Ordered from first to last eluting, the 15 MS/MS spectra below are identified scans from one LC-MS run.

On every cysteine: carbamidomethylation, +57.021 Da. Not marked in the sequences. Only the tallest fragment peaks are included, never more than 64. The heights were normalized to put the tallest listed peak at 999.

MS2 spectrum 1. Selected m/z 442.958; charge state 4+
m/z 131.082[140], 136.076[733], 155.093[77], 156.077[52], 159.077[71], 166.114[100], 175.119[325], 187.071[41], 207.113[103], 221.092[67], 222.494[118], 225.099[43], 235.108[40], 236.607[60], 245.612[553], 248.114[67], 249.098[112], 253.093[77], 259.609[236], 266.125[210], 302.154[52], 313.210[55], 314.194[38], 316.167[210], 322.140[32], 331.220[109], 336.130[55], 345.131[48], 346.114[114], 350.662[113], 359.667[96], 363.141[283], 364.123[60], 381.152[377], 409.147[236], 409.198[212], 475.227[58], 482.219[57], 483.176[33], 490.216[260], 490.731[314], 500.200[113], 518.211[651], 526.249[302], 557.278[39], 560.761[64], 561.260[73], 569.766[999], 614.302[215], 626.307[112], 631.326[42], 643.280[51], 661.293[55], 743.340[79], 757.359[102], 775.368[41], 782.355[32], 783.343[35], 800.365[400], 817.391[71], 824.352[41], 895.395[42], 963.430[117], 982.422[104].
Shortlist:
1. HQDHISAYGEGNERR: 0.99
Formula: C72H109N27O26
Backbone bonds with an ion: 10 of 14
Measured neutral mass: 1767.803 Da
Interpreted peaks: internal-SA-CO at 131.082, imm(Y) at 136.076, internal-SA at 159.077, y2(2+) at 166.114, y1 at 175.119, internal-GE at 187.071, internal-AY-CO at 207.113, internal-YG at 221.092, internal-DH-CO at 225.099, internal-AY at 235.108, b2-H2O at 248.114, b2-NH3 at 249.098, internal-DH at 253.093, b4(2+) at 259.609, b2 at 266.125, y2-H2O at 313.210, y2-NH3 at 314.194, y5(2+) at 316.167, internal-SAY at 322.140, y2 at 331.220, b6-H2O(2+) at 350.662, b6(2+) at 359.667, b3-H2O at 363.141, b3-NH3 at 364.123, b3 at 381.152, y7(2+) at 409.198, y8-NH3(2+) at 482.219, a4 at 490.216, y8(2+) at 490.731, b4-H2O at 500.200, b4 at 518.211, y9(2+) at 526.249, y4-NH3 at 557.278, y10-H2O(2+) at 560.761, y10-H2O(2+)+i at 561.260, y10(2+) at 569.766, y5-NH3 at 614.302, y11(2+) at 626.307, y5 at 631.326, y6-NH3 at 743.340, y7-NH3 at 800.365, y7 at 817.391, y8-NH3 at 963.430

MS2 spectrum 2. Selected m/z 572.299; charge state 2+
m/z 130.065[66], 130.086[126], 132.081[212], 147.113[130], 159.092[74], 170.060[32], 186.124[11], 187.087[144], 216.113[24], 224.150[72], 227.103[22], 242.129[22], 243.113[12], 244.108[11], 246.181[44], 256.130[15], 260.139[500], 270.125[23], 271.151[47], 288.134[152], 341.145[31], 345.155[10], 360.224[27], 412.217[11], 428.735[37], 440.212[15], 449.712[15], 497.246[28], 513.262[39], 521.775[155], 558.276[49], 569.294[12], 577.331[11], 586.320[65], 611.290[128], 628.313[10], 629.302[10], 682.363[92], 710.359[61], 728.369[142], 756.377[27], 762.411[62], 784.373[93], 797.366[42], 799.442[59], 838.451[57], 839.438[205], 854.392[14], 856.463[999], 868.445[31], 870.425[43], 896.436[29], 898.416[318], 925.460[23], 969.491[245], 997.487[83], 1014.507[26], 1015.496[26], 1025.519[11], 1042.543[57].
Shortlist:
1. TWGGRPENVK: 0.99
Formula: C50H78N16O15
Backbone bonds with an ion: 7 of 9
Measured neutral mass: 1142.583 Da
Interpreted peaks: y1-NH3 at 130.086, y1 at 147.113, imm(W) at 159.092, internal-WG-CO at 216.113, internal-PE at 227.103, internal-WG at 244.108, y2 at 246.181, a2 at 260.139, b2-H2O at 270.125, internal-GGR at 271.151, b2 at 288.134, internal-PEN at 341.145, b3 at 345.155, y3 at 360.224, y8(2+) at 428.735, internal-PENV at 440.212, b8(2+) at 449.712, internal-RPEN at 497.246, y9-NH3(2+) at 513.262, y9(2+) at 521.775, b5 at 558.276, y5-NH3 at 569.294, y5 at 586.320, a7 at 756.377, b7 at 784.373, y7 at 799.442, y8-H2O at 838.451, y8-NH3 at 839.438, y8 at 856.463, a8 at 870.425, b8 at 898.416, a9 at 969.491, b9 at 997.487, y9-NH3 at 1025.519, y9 at 1042.543

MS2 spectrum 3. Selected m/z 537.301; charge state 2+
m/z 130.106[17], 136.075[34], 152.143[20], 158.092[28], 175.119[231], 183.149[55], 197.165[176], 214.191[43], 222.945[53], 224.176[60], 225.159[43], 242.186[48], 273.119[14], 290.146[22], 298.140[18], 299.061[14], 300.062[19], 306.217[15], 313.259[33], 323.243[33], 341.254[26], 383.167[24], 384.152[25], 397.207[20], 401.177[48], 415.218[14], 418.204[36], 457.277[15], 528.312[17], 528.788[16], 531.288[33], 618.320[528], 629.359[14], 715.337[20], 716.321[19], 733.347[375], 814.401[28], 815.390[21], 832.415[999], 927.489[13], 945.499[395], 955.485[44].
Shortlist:
1. KIVDSIQDR: 0.99
Formula: C45H80N14O16
Backbone bonds with an ion: 8 of 8
Measured neutral mass: 1072.587 Da
Interpreted peaks: y1-NH3 at 158.092, y1 at 175.119, a2 at 214.191, b2-H2O at 224.176, b2-NH3 at 225.159, b2 at 242.186, y2-NH3 at 273.119, y2 at 290.146, a3 at 313.259, b3-H2O at 323.243, b3 at 341.254, y3-NH3 at 401.177, internal-IVDS at 415.218, y3 at 418.204, p-NH3(2+) at 528.788, y4 at 531.288, y5 at 618.320, y6-H2O at 715.337, y6-NH3 at 716.321, y6 at 733.347, y7-H2O at 814.401, y7-NH3 at 815.390, y7 at 832.415, y8-H2O at 927.489, y8 at 945.499

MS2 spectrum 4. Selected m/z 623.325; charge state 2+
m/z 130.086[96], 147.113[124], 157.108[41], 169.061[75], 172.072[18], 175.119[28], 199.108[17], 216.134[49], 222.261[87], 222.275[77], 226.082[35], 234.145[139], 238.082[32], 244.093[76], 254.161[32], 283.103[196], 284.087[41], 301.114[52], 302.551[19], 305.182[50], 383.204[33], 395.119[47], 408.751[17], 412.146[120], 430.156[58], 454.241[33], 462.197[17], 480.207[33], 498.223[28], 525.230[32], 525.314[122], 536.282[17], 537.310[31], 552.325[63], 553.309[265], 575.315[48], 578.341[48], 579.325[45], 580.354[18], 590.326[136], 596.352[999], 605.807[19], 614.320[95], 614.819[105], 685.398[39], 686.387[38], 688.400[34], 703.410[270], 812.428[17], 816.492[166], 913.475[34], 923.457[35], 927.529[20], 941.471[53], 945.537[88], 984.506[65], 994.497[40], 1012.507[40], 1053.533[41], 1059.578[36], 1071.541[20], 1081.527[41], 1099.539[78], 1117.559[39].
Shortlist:
1. EGNEIIREASK: 0.99
Formula: C51H88N16O20
Backbone bonds with an ion: 9 of 10
Measured neutral mass: 1244.635 Da
Interpreted peaks: y1-NH3 at 130.086, y1 at 147.113, b2-H2O at 169.061, internal-GN at 172.072, y2-H2O at 216.134, internal-NE-H2O at 226.082, y2 at 234.145, internal-NE at 244.093, b3-H2O at 283.103, b3-NH3 at 284.087, b3 at 301.114, y3 at 305.182, y7(2+) at 408.751, b4-H2O at 412.146, b4 at 430.156, b5-H2O at 525.230, y5 at 590.326, p-H2O(2+) at 614.320, p-NH3(2+) at 614.819, y6-H2O at 685.398, y6-NH3 at 686.387, y6 at 703.410, b7 at 812.428, y7 at 816.492, a8 at 913.475, b8-H2O at 923.457, y8-H2O at 927.529, b8 at 941.471, y8 at 945.537, a9 at 984.506, b9-H2O at 994.497, b9 at 1012.507, y9 at 1059.578, a10 at 1071.541, b10-H2O at 1081.527, b10 at 1099.539

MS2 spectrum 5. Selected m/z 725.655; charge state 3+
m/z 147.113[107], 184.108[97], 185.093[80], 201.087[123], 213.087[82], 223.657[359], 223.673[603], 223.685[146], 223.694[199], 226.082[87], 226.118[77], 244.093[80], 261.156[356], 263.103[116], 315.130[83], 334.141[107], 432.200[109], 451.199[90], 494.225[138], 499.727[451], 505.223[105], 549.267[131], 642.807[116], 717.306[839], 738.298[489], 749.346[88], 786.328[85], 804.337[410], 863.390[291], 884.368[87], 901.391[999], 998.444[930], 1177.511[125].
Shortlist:
1. ASKFDAENAENPPSPDEDNK: 0.99
Formula: C90H135N25O38
Backbone bonds with an ion: 10 of 19
Measured neutral mass: 2173.943 Da
Interpreted peaks: y1 at 147.113, internal-PS at 185.093, internal-AE at 201.087, internal-PD at 213.087, internal-EN-H2O at 226.082, internal-EN at 244.093, y2 at 261.156, internal-FD at 263.103, internal-AEN at 315.130, internal-FDA at 334.141, b8(2+) at 432.200, y8(2+) at 451.199, internal-PPSPD at 494.225, y9(2+) at 499.727, y4 at 505.223, b5 at 549.267, y6 at 717.306, b7 at 749.346, y7-H2O at 786.328, y7 at 804.337, b8 at 863.390, y8-NH3 at 884.368, y8 at 901.391, y9 at 998.444, b11 at 1177.511

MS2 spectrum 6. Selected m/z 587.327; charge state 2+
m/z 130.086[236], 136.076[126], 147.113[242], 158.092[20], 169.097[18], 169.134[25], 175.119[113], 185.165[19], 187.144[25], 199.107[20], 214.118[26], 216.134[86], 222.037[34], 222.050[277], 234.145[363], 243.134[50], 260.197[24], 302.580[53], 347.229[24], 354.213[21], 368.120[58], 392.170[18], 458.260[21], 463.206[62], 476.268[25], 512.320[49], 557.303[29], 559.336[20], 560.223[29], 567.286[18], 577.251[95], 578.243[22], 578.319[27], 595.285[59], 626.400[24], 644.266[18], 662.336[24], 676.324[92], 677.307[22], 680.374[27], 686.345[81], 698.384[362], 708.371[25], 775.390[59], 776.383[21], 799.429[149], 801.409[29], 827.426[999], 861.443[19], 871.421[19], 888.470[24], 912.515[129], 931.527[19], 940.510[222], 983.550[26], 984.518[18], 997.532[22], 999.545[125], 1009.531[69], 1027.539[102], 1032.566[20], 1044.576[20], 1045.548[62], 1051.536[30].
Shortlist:
1. [Acetyl]-VTIRADEISK: 0.99
Formula: C50H88N14O18
Backbone bonds with an ion: 7 of 9
Measured neutral mass: 1172.639 Da
Interpreted peaks: y1-NH3 at 130.086, y1 at 147.113, y2-H2O at 216.134, y2 at 234.145, b2 at 243.134, y3 at 347.229, y4-H2O at 458.260, y4 at 476.268, b4 at 512.320, p-H2O(2+) at 578.319, y6 at 662.336, b6-H2O at 680.374, b6 at 698.384, a7 at 799.429, y7-NH3 at 801.409, b7 at 827.426, a8 at 912.515, y8 at 931.527, b8 at 940.510, a9 at 999.545, b9-H2O at 1009.531, b9 at 1027.539, y9 at 1032.566

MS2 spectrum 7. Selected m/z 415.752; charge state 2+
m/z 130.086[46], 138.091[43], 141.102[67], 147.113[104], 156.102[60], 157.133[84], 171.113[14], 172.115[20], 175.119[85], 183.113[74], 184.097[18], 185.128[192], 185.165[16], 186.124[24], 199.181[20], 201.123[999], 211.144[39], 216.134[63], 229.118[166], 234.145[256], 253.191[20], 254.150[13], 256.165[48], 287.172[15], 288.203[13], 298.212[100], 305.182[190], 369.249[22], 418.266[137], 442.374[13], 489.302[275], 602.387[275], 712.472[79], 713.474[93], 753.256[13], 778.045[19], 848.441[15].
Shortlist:
1. LDIAIASK: 0.99
Formula: C37H67N9O12
Backbone bonds with an ion: 6 of 7
Measured neutral mass: 829.489 Da
Interpreted peaks: y1-NH3 at 130.086, y1 at 147.113, internal-IA-CO at 157.133, internal-IA at 185.128, a2 at 201.123, y2-H2O at 216.134, b2 at 229.118, y2 at 234.145, internal-AIA at 256.165, y3-H2O at 287.172, internal-IAI at 298.212, y3 at 305.182, internal-IAIA at 369.249, y4 at 418.266, y5 at 489.302, y6 at 602.387

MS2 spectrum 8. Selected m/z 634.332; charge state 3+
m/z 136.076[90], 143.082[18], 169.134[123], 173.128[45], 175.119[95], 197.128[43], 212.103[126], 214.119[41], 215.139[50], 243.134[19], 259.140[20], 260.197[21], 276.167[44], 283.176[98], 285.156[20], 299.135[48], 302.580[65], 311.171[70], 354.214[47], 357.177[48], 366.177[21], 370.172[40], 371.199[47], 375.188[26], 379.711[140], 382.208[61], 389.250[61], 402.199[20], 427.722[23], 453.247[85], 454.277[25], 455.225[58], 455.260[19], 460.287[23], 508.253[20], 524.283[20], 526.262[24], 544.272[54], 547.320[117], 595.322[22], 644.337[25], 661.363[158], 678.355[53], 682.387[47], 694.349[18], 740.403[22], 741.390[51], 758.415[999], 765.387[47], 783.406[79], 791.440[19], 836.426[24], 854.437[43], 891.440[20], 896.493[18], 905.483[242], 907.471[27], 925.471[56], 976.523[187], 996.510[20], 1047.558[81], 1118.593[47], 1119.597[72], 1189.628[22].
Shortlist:
1. GGPVAASTAAAAAFPNSAITR: 0.99
Formula: C82H133N25O27
Backbone bonds with an ion: 16 of 20
Measured neutral mass: 1899.974 Da
Interpreted peaks: internal-AA at 143.082, internal-PV-CO at 169.134, y1 at 175.119, internal-PV at 197.128, b3 at 212.103, internal-AAA at 214.119, internal-IT at 215.139, y2-NH3 at 259.140, y2 at 276.167, a4 at 283.176, internal-AAAA at 285.156, internal-PNS at 299.135, b4 at 311.171, a5 at 354.214, internal-PNSA at 370.172, y7-NH3(2+) at 371.199, y7(2+) at 379.711, b5 at 382.208, y3 at 389.250, b6 at 453.247, y4 at 460.287, y10(2+) at 524.283, y5 at 547.320, y12(2+) at 595.322, y6-NH3 at 644.337, y6 at 661.363, b9-H2O at 694.349, y7-H2O at 740.403, y7-NH3 at 741.390, y7 at 758.415, b10-H2O at 765.387, b10 at 783.406, b11-H2O at 836.426, b11 at 854.437, y8 at 905.483, b12-H2O at 907.471, b12 at 925.471, y9 at 976.523, b13 at 996.510, y10 at 1047.558, y11 at 1118.593, y12 at 1189.628

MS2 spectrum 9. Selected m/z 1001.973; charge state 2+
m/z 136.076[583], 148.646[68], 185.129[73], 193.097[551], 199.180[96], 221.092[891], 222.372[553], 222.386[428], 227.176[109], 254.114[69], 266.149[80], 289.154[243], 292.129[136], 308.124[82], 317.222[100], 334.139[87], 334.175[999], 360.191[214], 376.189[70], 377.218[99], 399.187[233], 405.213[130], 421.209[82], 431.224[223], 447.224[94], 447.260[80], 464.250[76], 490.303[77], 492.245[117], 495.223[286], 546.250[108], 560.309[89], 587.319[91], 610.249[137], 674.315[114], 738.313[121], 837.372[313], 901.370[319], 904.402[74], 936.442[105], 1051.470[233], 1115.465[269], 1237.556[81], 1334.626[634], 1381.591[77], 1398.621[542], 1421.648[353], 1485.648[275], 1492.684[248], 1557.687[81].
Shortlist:
1. GYLLASPAVDTYQDTNM[Oxidation]K: 0.85
Formula: C87H135N21O31S
Backbone bonds with an ion: 5 of 17
Measured neutral mass: 2001.931 Da
Interpreted peaks: imm(Y) at 136.076, a2 at 193.097, b2 at 221.092, b3 at 334.175, b4 at 447.260, b6-H2O at 587.319, y12-CH4SO at 1334.626, y12-NH3 at 1381.591, y12 at 1398.621, y13-CH4SO at 1421.648, y13 at 1485.648, y14-CH4SO at 1492.684

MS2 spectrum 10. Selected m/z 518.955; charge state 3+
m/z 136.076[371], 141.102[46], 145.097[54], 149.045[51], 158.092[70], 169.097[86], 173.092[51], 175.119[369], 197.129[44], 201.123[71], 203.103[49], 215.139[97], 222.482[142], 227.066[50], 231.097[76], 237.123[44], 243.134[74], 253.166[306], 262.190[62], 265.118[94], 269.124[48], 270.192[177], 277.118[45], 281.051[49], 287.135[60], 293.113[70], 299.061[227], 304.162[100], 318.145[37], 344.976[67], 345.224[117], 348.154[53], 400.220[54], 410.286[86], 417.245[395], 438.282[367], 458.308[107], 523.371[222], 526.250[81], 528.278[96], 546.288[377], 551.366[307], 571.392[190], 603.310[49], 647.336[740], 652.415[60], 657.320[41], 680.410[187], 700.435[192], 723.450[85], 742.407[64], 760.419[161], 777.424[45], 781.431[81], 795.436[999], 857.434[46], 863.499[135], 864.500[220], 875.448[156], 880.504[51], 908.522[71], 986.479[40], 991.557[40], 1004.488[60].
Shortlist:
1. LRPAIEDLTELER: 0.99
Formula: C67H115N19O23
Backbone bonds with an ion: 10 of 12
Measured neutral mass: 1553.843 Da
Interpreted peaks: internal-PA-CO at 141.102, y1-NH3 at 158.092, internal-PA at 169.097, y1 at 175.119, internal-LT-H2O at 197.129, internal-TE-CO at 203.103, internal-LT at 215.139, internal-TE at 231.097, internal-IE at 243.134, b2-NH3 at 253.166, b2 at 270.192, y2-NH3 at 287.135, y2 at 304.162, y3-NH3 at 400.220, a4 at 410.286, y3 at 417.245, b4 at 438.282, a5 at 523.371, internal-PAIED at 526.250, y4-H2O at 528.278, y4 at 546.288, b5 at 551.366, y5 at 647.336, a6 at 652.415, b6 at 680.410, y6-H2O at 742.407, y6 at 760.419, b7-H2O at 777.424, b7 at 795.436, y7-H2O at 857.434, y7 at 875.448, b8 at 908.522, y8-H2O at 986.479, b9-H2O at 991.557, y8 at 1004.488

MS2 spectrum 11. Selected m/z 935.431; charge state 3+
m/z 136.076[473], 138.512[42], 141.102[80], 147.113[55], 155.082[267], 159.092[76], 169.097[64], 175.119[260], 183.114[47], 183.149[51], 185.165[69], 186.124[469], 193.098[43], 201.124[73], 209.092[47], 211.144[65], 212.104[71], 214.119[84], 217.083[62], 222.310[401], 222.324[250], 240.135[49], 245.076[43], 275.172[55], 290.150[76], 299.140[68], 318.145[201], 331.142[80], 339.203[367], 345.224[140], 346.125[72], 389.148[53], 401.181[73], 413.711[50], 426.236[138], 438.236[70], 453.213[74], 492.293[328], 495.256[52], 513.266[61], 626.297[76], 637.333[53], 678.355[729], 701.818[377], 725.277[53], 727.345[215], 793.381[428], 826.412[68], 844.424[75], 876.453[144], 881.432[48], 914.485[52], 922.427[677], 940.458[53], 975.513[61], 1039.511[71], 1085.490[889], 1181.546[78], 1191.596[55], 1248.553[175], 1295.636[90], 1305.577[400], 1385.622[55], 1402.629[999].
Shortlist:
1. NVPLQSSMTVTDEPGYYEDGEFGIR: 0.90
Formula: C122H182N30O44S
Backbone bonds with an ion: 11 of 24
Measured neutral mass: 2803.271 Da
Interpreted peaks: imm(Y) at 136.076, internal-PG at 155.082, y1 at 175.119, internal-TV-H2O at 183.114, internal-PL-CO at 183.149, a2 at 186.124, internal-TV at 201.124, internal-PL at 211.144, b2 at 214.119, internal-TD at 217.083, internal-DE at 245.076, internal-PGY at 318.145, internal-PLQ at 339.203, y3 at 345.224, internal-TDE at 346.125, internal-PLQS at 426.236, y4 at 492.293, internal-PLQSS at 513.266, y6 at 678.355, y12(2+) at 701.818, internal-PGYYED at 725.277, y7 at 793.381, y8 at 922.427, b9-H2O at 940.458, b10-H2O at 1039.511, y9 at 1085.490, y10 at 1248.553, y11 at 1305.577, b13-NH3 at 1385.622

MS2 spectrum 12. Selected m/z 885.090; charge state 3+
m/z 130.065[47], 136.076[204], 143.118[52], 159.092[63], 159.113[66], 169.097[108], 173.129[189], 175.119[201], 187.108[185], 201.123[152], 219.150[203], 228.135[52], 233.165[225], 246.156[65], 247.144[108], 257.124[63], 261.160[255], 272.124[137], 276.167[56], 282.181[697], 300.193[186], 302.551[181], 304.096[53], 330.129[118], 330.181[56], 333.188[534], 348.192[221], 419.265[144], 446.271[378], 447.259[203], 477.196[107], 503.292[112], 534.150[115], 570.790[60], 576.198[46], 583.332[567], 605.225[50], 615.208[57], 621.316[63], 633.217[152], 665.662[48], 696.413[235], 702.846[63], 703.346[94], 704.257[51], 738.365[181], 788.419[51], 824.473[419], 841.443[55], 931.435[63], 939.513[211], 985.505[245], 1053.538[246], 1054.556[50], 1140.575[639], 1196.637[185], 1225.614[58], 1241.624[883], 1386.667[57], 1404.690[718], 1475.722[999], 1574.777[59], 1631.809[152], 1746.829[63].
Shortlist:
1. VSLFVDDMDGVAYTSNDQIHLSAR: 0.99
Formula: C114H177N31O40S
Backbone bonds with an ion: 18 of 23
Measured neutral mass: 2652.248 Da
Interpreted peaks: imm(Y) at 136.076, a2 at 159.113, b2-H2O at 169.097, internal-SL-CO at 173.129, y1 at 175.119, b2 at 187.108, internal-SL at 201.123, internal-FV-CO at 219.150, internal-GVA at 228.135, internal-LF-CO at 233.165, y2 at 246.156, internal-FV at 247.144, internal-LF at 261.160, internal-DGV at 272.124, b3-H2O at 282.181, b3 at 300.193, internal-MDG at 304.096, internal-VDD at 330.129, internal-SLF-H2O at 330.181, y3 at 333.188, internal-SLF at 348.192, a4 at 419.265, y4 at 446.271, b4 at 447.259, internal-FVDD at 477.196, y10(2+) at 570.790, y5 at 583.332, y11(2+) at 621.316, y6 at 696.413, y12(2+) at 702.846, y12(2+)+i at 703.346, y13(2+) at 738.365, y7 at 824.473, y9 at 1053.538, y10 at 1140.575, y11 at 1241.624, y12-H2O at 1386.667, y12 at 1404.690, y13 at 1475.722, y14 at 1574.777, y15 at 1631.809, y16 at 1746.829

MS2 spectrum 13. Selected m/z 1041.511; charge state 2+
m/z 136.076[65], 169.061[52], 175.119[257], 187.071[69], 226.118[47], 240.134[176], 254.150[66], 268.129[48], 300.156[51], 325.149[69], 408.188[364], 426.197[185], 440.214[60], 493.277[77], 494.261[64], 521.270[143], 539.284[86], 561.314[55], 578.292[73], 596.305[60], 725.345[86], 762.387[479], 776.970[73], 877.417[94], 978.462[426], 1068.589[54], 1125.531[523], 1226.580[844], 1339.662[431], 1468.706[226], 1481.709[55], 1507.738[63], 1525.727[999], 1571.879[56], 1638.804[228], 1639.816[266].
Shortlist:
1. EGVGTLGELTFTDNSSWIR: 0.99
Formula: C91H140N24O32
Backbone bonds with an ion: 12 of 18
Measured neutral mass: 2081.007 Da
Interpreted peaks: b2-H2O at 169.061, y1 at 175.119, b2 at 187.071, b3-H2O at 268.129, internal-LGE at 300.156, b4-H2O at 325.149, b5-H2O at 426.197, b6-H2O at 539.284, y4 at 561.314, b7-H2O at 596.305, b8-H2O at 725.345, y6 at 762.387, y7 at 877.417, y8 at 978.462, y9 at 1125.531, y10 at 1226.580, y11 at 1339.662, y12 at 1468.706, y13 at 1525.727, y14 at 1638.804, y14+i at 1639.816

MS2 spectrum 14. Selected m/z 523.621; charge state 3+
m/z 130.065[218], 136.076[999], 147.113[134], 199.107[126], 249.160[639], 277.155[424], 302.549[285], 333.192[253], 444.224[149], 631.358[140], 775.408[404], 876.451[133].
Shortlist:
1. LYLFGVTGSGLQWK: 0.90
Formula: C76H113N17O19
Backbone bonds with an ion: 6 of 13
Measured neutral mass: 1567.841 Da
Interpreted peaks: imm(Y) at 136.076, y1 at 147.113, a2 at 249.160, b2 at 277.155, y2 at 333.192, y3-NH3 at 444.224, y5 at 631.358, y7 at 775.408, y8 at 876.451

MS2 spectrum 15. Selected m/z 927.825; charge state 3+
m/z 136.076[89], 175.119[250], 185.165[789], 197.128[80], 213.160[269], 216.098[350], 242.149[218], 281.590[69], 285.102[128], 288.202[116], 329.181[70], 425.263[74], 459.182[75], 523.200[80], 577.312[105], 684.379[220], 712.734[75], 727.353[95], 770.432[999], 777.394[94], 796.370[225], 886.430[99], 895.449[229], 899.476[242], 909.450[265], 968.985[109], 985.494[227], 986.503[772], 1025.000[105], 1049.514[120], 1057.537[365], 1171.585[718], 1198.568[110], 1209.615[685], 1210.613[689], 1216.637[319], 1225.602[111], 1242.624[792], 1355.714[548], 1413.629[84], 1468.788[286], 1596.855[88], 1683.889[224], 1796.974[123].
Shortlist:
1. VISQSNEQVLSQILANASEPTFHLR: 0.99
Formula: C121H197N35O40
Backbone bonds with an ion: 16 of 24
Measured neutral mass: 2780.453 Da
Interpreted peaks: y1 at 175.119, a2 at 185.165, b2 at 213.160, internal-SQ at 216.098, internal-QI at 242.149, y2 at 288.202, internal-ISQ at 329.181, y3 at 425.263, internal-QSNE at 459.182, y6 at 770.432, b8 at 886.430, y7 at 899.476, b9 at 985.494, y8 at 986.503, y9 at 1057.537, y10 at 1171.585, y11-NH3 at 1225.602, y11 at 1242.624, y12 at 1355.714, y13 at 1468.788, y14 at 1596.855, y15 at 1683.889, y16 at 1796.974

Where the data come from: The sample was taken from Cajanus cajan. Experimental condition: material: leaf. The proteins had been digested by trypsin. Spectra from Q Exactive HF.